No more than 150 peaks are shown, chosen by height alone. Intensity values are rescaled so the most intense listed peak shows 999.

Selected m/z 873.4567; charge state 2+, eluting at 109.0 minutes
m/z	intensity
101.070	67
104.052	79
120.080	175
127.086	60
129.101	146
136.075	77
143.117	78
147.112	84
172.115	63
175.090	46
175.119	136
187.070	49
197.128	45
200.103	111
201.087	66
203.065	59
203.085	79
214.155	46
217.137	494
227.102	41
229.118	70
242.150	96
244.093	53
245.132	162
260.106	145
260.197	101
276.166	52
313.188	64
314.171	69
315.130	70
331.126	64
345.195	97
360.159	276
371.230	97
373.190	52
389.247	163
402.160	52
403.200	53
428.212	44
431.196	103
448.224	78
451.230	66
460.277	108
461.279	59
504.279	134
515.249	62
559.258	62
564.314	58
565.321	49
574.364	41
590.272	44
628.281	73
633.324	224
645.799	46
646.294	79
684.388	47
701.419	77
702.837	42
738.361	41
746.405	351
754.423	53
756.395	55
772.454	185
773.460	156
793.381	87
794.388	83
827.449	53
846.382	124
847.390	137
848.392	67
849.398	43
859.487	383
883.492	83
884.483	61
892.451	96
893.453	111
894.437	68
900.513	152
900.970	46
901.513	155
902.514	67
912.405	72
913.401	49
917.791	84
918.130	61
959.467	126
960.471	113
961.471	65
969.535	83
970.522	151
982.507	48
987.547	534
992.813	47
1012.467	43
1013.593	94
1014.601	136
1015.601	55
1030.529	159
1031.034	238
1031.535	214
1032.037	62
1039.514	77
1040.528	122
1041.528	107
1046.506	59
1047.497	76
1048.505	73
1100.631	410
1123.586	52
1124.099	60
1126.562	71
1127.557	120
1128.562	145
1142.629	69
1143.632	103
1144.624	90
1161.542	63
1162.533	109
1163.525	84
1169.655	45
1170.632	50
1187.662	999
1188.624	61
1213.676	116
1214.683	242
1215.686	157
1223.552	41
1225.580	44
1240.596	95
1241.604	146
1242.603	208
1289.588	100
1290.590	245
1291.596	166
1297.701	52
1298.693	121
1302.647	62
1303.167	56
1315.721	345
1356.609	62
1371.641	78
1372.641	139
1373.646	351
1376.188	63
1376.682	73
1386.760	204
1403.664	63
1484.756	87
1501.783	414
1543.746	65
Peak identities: 175.12 y1 +R; 276.17 y2 +T; 389.25 y3 +L; 504.28 y4 +D; 633.32 y5 +E; 746.41 y6 +L; 859.49 y7 +L; 987.55 y8 +Q; 1100.63 y9 +L; 1187.66 y10 +S; 1315.72 y11 +Q; 1386.76 y12 +A; 1501.78 y13 +D; 245.13 b2 +MI; 360.16 b3 +D; 431.20 b4 +A; 559.26 b5 +Q; 969.54 y8-H2O; 970.52 y8-NH3; 1169.66 y10-H2O; 1170.63 y10-NH3; 1297.70 y11-H2O; 1298.69 y11-NH3; 1484.76 y13-NH3; 628.28 b6-H2O; 982.51 b9-H2O; 217.14 a2; 403.20 a4; 187.07 int. DA; 200.10 int. AQ; 214.16 int. LQ-CO; 229.12 int. ID; 242.15 int. LQ; 315.13 int. DAQ; 402.16 int. DAQS; 428.21 int. IDAQ; 101.07 Imm-Q; 104.05 Imm-M
Putative peptide: MIDAQSLQLLEDLTR [high]
Modifications: none | Chemical formula: C74H128N20O26S | Calculated mass: 1744.9029 Da | Mass error: -2.3 ppm | Cleavages seen: 13 of 14 | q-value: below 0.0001 | Protein: Guanylate-binding protein, N-terminal domain-containing protein (TGME49_304990, A0A125YQM6) | Protein positions: 334-348 | Organism: Toxoplasma gondii

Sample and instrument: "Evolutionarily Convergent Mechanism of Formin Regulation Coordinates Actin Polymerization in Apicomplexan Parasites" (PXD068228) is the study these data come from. Organism(s): Toxoplasma gondii ME49. Sample conditions: strain: ME49; extract: in-gel tryptic digest. Protein cleavage by trypsin. MS/MS acquired on Orbitrap Eclipse.